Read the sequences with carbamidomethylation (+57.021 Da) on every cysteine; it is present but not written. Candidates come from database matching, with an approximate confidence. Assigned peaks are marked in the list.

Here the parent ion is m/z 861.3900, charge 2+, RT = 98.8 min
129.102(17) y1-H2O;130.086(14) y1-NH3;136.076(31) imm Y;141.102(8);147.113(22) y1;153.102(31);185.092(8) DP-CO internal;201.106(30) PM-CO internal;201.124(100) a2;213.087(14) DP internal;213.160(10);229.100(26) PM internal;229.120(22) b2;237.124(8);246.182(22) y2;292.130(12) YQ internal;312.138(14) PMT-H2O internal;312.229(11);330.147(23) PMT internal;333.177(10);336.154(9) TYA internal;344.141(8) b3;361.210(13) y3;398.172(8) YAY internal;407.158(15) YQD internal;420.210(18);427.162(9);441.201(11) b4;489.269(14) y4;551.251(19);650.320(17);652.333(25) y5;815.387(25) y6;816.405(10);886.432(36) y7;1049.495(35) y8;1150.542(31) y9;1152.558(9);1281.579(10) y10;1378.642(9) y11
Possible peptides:
#1 DIDPMTYAYYQDVK | 0.99
Modified residues: none
Molecular formula: C78H112N16O26S
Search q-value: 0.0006
Observed mass: 1720.765 Da

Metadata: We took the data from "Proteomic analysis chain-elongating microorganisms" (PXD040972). Recorded for this sample: organism: Clostridium kluyveri-dominated enrichment culture; material: cell pellet; medium: mineral medium. Digested with trypsin. Precursors were fragmented using HCD; instrument: Q Exactive.